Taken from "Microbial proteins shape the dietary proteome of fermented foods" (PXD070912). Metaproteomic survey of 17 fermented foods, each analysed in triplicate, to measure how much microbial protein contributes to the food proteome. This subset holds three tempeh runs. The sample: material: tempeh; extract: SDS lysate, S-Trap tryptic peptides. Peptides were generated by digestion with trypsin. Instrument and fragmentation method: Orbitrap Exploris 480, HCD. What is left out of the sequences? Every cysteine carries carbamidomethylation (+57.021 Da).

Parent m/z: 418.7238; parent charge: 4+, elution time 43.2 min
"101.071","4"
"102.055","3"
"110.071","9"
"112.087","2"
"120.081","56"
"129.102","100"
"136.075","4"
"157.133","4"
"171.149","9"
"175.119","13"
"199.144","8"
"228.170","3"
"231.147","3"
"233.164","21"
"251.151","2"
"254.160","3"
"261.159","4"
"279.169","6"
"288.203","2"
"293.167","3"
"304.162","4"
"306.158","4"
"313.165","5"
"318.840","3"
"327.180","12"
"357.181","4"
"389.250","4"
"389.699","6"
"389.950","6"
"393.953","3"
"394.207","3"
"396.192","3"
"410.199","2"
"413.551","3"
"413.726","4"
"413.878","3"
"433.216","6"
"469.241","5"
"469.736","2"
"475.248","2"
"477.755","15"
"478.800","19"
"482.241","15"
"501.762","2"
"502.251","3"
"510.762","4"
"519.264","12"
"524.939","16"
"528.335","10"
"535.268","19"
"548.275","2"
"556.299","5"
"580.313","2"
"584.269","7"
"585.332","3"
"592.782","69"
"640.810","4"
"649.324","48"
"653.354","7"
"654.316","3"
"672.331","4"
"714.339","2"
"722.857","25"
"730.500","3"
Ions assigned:
mz,ion
592.78,y9 2+
120.08,immonium F
649.32,y10 2+
722.86,y11 2+
233.16,int. FL-CO
535.27,y8 2+
524.94,y12 3+
482.24,y11 3+
477.76,y7 2+
175.12,y1
110.07,immonium H
584.27,y9-NH3 2+
433.22,y10 3+
556.30,y4
469.24,y7-NH3 2+
306.16,y2
261.16,int. FL
357.18,y8 3+
101.07,immonium Q
413.73,y6 2+
640.81,y10-NH3 2+
394.21,y12 4+ isotope
585.33,b5-H2O
318.84,y7 3+
393.95,y12 4+
228.17,b2
714.34,y11-NH3 2+
112.09,immonium R-NH3
251.15,int. HI
Match: VKFLDDQNRHIMR 99%
Molecular formula: C72H118N24O20S | Cleavages seen: 10 of 12 | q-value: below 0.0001 | Measured neutral mass: 1670.866 Da | Order taken from the database: N8-R9, H10-I11